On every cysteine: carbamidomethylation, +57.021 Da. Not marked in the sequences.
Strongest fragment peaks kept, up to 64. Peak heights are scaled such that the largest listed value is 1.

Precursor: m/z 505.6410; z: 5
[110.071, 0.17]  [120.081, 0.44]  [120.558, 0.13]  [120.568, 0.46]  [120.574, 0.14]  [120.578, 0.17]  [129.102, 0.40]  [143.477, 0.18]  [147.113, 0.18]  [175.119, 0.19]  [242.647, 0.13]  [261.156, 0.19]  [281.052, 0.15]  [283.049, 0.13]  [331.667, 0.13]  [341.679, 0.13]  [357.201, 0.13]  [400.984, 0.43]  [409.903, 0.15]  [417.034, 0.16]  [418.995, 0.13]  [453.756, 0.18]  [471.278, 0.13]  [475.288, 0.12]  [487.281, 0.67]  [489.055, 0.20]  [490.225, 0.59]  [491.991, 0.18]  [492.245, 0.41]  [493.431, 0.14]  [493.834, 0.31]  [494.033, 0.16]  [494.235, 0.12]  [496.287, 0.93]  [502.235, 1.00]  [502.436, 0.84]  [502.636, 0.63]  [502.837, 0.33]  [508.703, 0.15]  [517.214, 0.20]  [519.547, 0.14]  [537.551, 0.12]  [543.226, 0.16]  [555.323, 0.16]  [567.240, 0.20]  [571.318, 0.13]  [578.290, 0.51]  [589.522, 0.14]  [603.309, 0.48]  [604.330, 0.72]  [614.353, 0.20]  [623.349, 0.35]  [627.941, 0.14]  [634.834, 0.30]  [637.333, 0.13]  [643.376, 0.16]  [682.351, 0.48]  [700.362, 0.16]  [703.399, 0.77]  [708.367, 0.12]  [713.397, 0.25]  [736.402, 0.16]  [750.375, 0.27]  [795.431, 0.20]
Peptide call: no confident match
Observed mass: 2523.169 Da

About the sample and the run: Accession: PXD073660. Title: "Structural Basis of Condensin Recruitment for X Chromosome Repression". The biological material was derived from Caenorhabditis elegans. Proteolytic enzyme: trypsin. Measured on Orbitrap Ascend.